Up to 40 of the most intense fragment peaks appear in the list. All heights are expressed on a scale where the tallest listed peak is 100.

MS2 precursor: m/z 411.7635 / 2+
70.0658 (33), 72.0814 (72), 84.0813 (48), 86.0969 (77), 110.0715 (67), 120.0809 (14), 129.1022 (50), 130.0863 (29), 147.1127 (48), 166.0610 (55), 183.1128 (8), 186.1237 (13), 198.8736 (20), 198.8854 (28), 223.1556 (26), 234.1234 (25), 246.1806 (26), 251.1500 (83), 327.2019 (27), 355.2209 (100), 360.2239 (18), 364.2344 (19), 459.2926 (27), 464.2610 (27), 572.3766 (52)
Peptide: IHLVNVK (confidence 99%)
Elemental formula: C38H67N11O9 | Theoretical neutral mass: 821.5123 Da | Intensity explained: 80% | Cleavages seen: 6 of 6 | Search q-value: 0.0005 | Protein match: RCG31930 (Mup4, A0A8I6A4R9) | Residues: 122-128 | Observed mass: 821.512 Da | Peptide ends: one end was not made by the enzyme
What each peak is: immonium V (72.0814), immonium K-NH3 (84.0813), immonium L/I (86.0969), immonium H (110.0715), y1-H2O (129.1022), y1-NH3 (130.0863), y1 (147.1127), a2 (223.1556), y2 (246.1806), b2 (251.1500), internal LVN (327.2019), y6^2 (355.2209), y3 (360.2239), b3 (364.2344), y4 (459.2926), internal HLVN (464.2610), y5 (572.3766)

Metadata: The sample analysed here came from Rattus norvegicus. Scent marks, urine or clitoral gland extracts diluted in 25 mM ammonium bicarbonate, in-solution trypsin digestion; nanoLC C18 (50 cm) 3-40% acetonitrile gradient, Q Exactive or Q Exactive HF, DDA top-10 HCD, label-free quantification. Digestion was done with trypsin.